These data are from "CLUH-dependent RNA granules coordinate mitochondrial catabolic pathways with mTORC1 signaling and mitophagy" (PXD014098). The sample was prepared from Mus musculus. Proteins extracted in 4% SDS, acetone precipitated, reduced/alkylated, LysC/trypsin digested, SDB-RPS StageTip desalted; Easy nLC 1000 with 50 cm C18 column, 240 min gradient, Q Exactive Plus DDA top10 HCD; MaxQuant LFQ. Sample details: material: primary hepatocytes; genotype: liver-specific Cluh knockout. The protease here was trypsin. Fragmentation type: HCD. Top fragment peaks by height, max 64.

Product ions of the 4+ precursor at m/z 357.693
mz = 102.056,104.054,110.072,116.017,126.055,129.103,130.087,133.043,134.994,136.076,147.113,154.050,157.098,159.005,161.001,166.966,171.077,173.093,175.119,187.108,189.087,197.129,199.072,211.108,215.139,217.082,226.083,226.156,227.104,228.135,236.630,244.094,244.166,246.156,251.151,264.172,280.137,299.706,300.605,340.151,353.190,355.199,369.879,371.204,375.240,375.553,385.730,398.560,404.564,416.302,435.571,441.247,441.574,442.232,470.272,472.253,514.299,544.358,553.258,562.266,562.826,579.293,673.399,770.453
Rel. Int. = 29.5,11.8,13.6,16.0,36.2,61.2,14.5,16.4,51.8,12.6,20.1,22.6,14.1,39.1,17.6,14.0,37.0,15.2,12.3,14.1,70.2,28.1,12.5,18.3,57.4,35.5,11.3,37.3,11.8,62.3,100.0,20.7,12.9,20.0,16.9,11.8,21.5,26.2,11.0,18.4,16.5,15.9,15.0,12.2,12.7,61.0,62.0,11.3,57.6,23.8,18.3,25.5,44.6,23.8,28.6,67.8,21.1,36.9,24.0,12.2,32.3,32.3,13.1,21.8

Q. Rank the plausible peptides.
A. SESPKEPEQLRK
Confidence in the match: very high, 99%

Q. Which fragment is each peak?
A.
147.113  y1
416.302  y3
544.358  y4
673.399  y5
770.453  y6
385.730  y6++
514.299  y8++
562.826  y9++
375.553  y9+++
404.564  y10+++
217.082  b2
129.103  y1-H2O
130.087  y1-NH3
264.172  y4-NH3++
441.247  y7-H2O++
199.072  b2-H2O
189.087  a2
353.190  precursor-H2O++++
355.199  internal-PKE
442.232  internal-ESPK
102.056  immonium E

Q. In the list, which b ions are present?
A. b2.

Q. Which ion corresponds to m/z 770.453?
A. The signal at m/z 770.453 corresponds to y6, namely the last 6 residues (PEQLRK), charge 1+.